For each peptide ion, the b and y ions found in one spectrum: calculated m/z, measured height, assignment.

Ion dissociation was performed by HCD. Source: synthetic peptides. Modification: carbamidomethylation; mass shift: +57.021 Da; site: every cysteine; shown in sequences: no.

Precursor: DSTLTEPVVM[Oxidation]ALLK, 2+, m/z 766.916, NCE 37
147.11 : 22 <y1>
203.07 : 17 <b2>
260.20 : 27 <y2>
304.11 : 51 <b3>
373.28 : 15 <y3>
417.20 : 12 <b4>
443.78 : 20 <y8(2+)>
444.32 : 37 <y4>
518.25 : 12 <b5>
591.35 : 29 <y5>
647.29 : 2 <b6>
690.42 : 29 <y6>
789.49 : 7 <y7>
886.54 : 100 <y8>
1015.59 : 17 <y9>
1116.63 : 27 <y10>
1229.72 : 2 <y11>

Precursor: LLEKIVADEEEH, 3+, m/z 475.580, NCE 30
156.08 : 95 <y1>
227.18 : 38 <b2>
285.12 : 36 <y2>
329.62 : 4 <y5(2+)>
356.22 : 5 <b3>
414.16 : 23 <y3>
484.31 : 36 <b4>
535.26 : 49 <y9(2+)>
543.20 : 36 <y4>
597.40 : 23 <b5>
599.78 : 51 <y10(2+)>
656.33 : 40 <y11(2+)>
658.23 : 67 <y5>
696.47 : 12 <b6>
729.27 : 100 <y6>
828.34 : 90 <y7>
941.42 : 51 <y8>
1069.52 : 6 <y9>

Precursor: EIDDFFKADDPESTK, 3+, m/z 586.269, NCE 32
147.11 : 9 <y1>
243.13 : 4 <b2>
248.16 : 9 <y2>
281.15 : 16 <y5(2+)>
335.19 : 21 <y3>
338.66 : 1 <y6(2+)>
464.24 : 6 <y4>
495.74 : 26 <y9(2+)>
561.29 : 100 <y5>
569.27 : 23 <y10(2+)>
642.81 : 20 <y11(2+)>
676.31 : 14 <y6>
700.32 : 17 <y12(2+)>
757.84 : 42 <y13(2+)>
791.34 : 16 <y7>
814.38 : 2 <y14(2+)>
862.38 : 41 <y8>
990.47 : 13 <y9>
1137.54 : 4 <y10>

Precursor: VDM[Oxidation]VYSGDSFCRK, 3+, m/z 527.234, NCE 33
147.11 : 26 <y1>
215.10 : 28 <b2>
349.18 : 42 <y5(2+)>
362.14 : 56 <b3>
435.20 : 29 <y7(2+)>
463.24 : 31 <y3>
478.72 : 72 <y8(2+)>
560.25 : 100 <y9(2+)>
609.78 : 32 <y10(2+)>
683.30 : 23 <y11(2+)>
697.35 : 38 <y5>
740.81 : 45 <y12(2+)>
812.37 : 9 <y6>
869.39 : 55 <y7>
956.43 : 98 <y8>
1119.49 : 74 <y9>
1218.56 : 17 <y10>

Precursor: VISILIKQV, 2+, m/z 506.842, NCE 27
118.09 : 7 <y1>
213.16 : 48 <b2>
246.14 : 7 <y2>
300.19 : 13 <b3>
374.24 : 25 <y3>
400.77 : 1 <y7(2+)>
413.28 : 6 <b4>
448.30 : 3 <b8(2+)>
457.31 : 1 <y8(2+)>
487.32 : 21 <y4>
526.36 : 7 <b5>
600.41 : 29 <y5>
639.44 : 3 <b6>
713.49 : 12 <y6>
767.54 : 1 <b7>
800.52 : 100 <y7>
913.61 : 9 <y8>

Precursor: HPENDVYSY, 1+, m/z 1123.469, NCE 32
235.12 : 100 <b2>
269.11 : 4 <y2>
364.16 : 9 <b3>
432.18 : 5 <y3>
478.20 : 7 <b4>
593.23 : 23 <b5>
692.30 : 14 <b6>
855.36 : 9 <b7>
942.40 : 18 <b8>
986.41 : 9 <y8>

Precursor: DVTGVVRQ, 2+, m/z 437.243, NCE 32
147.08 : 3 <y1>
215.10 : 18 <b2>
303.18 : 7 <y2>
316.15 : 1 <b3>
330.20 : 1 <y6(2+)>
373.17 : 2 <b4>
402.25 : 26 <y3>
472.24 : 1 <b5>
501.31 : 15 <y4>
558.34 : 55 <y5>
659.38 : 100 <y6>
727.41 : 1 <b7>

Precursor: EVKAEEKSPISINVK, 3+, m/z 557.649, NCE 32
147.11 : 18 <y1>
229.12 : 7 <b2>
246.18 : 6 <y2>
337.22 : 1 <y6(2+)>
357.21 : 3 <b3>
360.22 : 13 <y3>
385.74 : 100 <y7(2+)>
407.72 : 2 <b7(2+)>
428.25 : 9 <b4>
429.26 : 21 <y8(2+)>
451.23 : 7 <b8(2+)>
473.31 : 9 <y4>
493.31 : 5 <y9(2+)>
499.76 : 1 <b9(2+)>
557.83 : 7 <y10(2+)>
560.34 : 70 <y5>
599.82 : 3 <b11(2+)>
622.35 : 7 <y11(2+)>
656.36 : 3 <b12(2+)>
657.87 : 24 <y12(2+)>
673.42 : 28 <y6>
686.34 : 10 <b6>
721.91 : 30 <y13(2+)>
762.92 : 1 <b14(2+)>
770.48 : 85 <y7>
814.43 : 13 <b7>
857.51 : 27 <y8>
901.46 : 8 <b8>
985.60 : 3 <y9>

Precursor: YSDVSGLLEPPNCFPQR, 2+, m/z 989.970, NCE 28
366.13 : 6 <b3>
400.23 : 5 <y3>
465.20 : 1 <b4>
508.24 : 5 <y8(2+)>
547.30 : 1 <y4>
609.25 : 1 <b6>
707.33 : 1 <y5>
722.34 : 6 <b7>
835.42 : 4 <b8>
918.43 : 5 <y7>
964.46 : 10 <b9>
1015.48 : 100 <y8>
1144.52 : 19 <y9>
1257.60 : 15 <y10>
1370.69 : 2 <y11>
1427.71 : 5 <y12>
1514.74 : 5 <y13>

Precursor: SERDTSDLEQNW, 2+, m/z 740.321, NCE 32
205.10 : 34 <y1>
217.08 : 4 <b2>
319.14 : 30 <y2>
373.18 : 6 <b3>
396.16 : 7 <b7(2+)>
447.20 : 4 <y3>
452.70 : 6 <b8(2+)>
488.21 : 7 <b4>
517.23 : 7 <b9(2+)>
581.25 : 2 <b10(2+)>
589.26 : 7 <b5>
638.28 : 2 <b11(2+)>
676.29 : 8 <b6>
791.32 : 100 <b7>
904.40 : 47 <b8>
1033.44 : 67 <b9>
1161.50 : 34 <b10>
1275.54 : 18 <b11>

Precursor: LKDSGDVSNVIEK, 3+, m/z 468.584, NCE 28
147.11 : 15 <y1>
242.19 : 7 <b2>
276.16 : 20 <y2>
308.65 : 17 <b6(2+)>
345.20 : 7 <y6(2+)>
357.21 : 4 <b3>
358.18 : 4 <b7(2+)>
389.24 : 39 <y3>
394.73 : 3 <y7(2+)>
401.70 : 6 <b8(2+)>
458.72 : 2 <b9(2+)>
488.31 : 22 <y4>
501.27 : 3 <b5>
508.26 : 3 <b10(2+)>
602.35 : 37 <y5>
616.29 : 100 <b6>
645.83 : 8 <y12(2+)>
689.38 : 98 <y6>
715.36 : 20 <b7>
788.45 : 8 <y7>
802.39 : 5 <b8>
916.44 : 12 <b9>
1015.51 : 4 <b10>